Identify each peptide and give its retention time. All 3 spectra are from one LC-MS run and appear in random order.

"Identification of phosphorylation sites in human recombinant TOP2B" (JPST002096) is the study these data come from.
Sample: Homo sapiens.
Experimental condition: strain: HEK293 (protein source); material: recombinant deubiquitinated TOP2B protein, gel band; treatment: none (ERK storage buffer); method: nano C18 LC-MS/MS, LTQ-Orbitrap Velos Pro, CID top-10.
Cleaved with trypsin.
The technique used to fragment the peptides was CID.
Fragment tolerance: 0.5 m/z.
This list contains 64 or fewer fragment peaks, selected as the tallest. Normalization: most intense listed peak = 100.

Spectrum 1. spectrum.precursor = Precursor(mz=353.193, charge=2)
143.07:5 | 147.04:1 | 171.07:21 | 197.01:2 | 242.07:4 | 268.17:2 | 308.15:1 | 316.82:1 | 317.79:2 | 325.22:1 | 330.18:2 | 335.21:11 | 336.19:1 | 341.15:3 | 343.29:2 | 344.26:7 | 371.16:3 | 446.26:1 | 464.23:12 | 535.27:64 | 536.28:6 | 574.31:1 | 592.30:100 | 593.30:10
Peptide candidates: {"LGAESTK": "99%"}
Interpreted peaks: 143.07 [a2], 171.07 [b2], 242.07 [b3], 268.17 [y5++], 335.21 [y3], 344.26 [precursor-H2O++], 371.16 [b4], 464.23 [y4], 535.27 [y5], 536.28 [y5 isotope], 574.31 [y6-H2O], 592.30 [y6], 593.30 [y6 isotope]
tR = 13.7 min

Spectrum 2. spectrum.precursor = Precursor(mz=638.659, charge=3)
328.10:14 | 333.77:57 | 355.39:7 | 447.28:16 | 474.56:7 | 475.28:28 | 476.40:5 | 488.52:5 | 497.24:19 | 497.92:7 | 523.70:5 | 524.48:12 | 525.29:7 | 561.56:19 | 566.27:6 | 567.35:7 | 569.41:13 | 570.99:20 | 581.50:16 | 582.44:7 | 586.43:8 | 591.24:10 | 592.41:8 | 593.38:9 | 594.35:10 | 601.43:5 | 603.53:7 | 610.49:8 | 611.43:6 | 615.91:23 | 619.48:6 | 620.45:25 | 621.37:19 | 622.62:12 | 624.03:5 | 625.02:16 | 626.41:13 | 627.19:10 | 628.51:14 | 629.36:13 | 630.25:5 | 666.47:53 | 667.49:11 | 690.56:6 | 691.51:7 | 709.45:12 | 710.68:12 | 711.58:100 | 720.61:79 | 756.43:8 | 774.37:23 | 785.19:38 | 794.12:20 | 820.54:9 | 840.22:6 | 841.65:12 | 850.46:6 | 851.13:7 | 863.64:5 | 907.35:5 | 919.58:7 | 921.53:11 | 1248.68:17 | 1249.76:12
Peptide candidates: {"VDIFPSDFPTEPPSLPR": "99%"}
Interpreted peaks: 328.10 [b3], 333.77 [y6++], 447.28 [a4], 475.28 [b4], 476.40 [b4 isotope], 497.24 [y9++], 569.41 [y5], 570.99 [y10++], 615.91 [b11-H2O++], 619.48 [y11-H2O++], 625.02 [b11++], 628.51 [y11++], 666.47 [y6], 667.49 [y6 isotope], 711.58 [y13-H2O++], 720.61 [y13++], 774.37 [b7], 785.19 [y14-H2O++], 794.12 [y14++], 841.65 [y15-H2O++], 850.46 [y15++], 921.53 [b8], 1248.68 [b11], 1249.76 [b11 isotope]
tR = 51.6 min

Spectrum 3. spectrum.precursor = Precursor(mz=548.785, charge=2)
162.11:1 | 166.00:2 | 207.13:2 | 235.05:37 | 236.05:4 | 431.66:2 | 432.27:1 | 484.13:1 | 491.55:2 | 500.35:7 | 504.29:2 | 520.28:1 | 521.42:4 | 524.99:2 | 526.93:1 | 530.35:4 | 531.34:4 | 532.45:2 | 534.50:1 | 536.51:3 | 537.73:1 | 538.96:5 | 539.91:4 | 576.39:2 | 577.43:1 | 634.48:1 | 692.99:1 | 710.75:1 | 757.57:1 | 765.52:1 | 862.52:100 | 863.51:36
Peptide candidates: {"PHPMLPNYK": "99%"}
Interpreted peaks: 235.05 [b2], 500.35 [y8++], 521.42 [y4], 576.39 [b5], 862.52 [y7], 863.51 [y7 isotope]
tR = 38.7 min